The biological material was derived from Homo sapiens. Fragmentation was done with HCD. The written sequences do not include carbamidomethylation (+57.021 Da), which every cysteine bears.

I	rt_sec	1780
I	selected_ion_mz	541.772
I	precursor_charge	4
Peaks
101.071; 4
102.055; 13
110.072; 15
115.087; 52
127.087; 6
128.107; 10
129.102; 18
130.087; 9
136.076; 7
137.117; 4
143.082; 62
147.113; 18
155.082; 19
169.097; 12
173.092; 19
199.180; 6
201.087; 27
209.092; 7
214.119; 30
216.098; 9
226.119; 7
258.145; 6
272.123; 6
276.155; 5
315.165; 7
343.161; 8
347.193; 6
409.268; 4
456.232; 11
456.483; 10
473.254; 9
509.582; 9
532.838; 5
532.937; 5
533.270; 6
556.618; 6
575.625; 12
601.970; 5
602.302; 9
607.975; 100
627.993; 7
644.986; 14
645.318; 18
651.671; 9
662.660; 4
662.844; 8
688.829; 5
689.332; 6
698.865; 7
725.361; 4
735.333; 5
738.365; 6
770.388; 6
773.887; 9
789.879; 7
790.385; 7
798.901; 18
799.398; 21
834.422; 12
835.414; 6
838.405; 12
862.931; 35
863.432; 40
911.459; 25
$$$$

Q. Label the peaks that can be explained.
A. 101.071 (Q immonium); 102.055 (E immonium); 110.072 (H immonium); 115.087 (a2+); 127.087 (int PG-CO); 129.102 (y1-H2O+); 130.087 (y1-NH3+); 143.082 (b2+); 147.113 (y1+); 155.082 (int PG); 173.092 (int AE-CO); 201.087 (int AE); 214.119 (b3+); 216.098 (int SQ); 226.119 (int PGA); 258.145 (y2-H2O+); 272.123 (int AAE); 276.155 (y2+); 315.165 (a4+); 343.161 (b4+); 347.193 (y3+); 473.254 (y8++); 532.937 (y14+++); 533.270 (y14+++ M+1); 556.618 (y15+++); 575.625 (y16+++); 607.975 (y17+++); 662.844 (y11++); 770.388 (y13++); 790.385 (y14-NH3++); 798.901 (y14++); 799.398 (y14++ M+1); 834.422 (y15++); 862.931 (y16++); 863.432 (y16++ M+1); 911.459 (y17++)

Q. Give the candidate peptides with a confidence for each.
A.
- AAAEPGAGSQHLEVRDEVAEK: very strong

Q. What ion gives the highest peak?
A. The signal at m/z 607.975 corresponds to y17+++, namely the last 17 residues (PGAGSQHLEVRDEVAEK), charge 3+.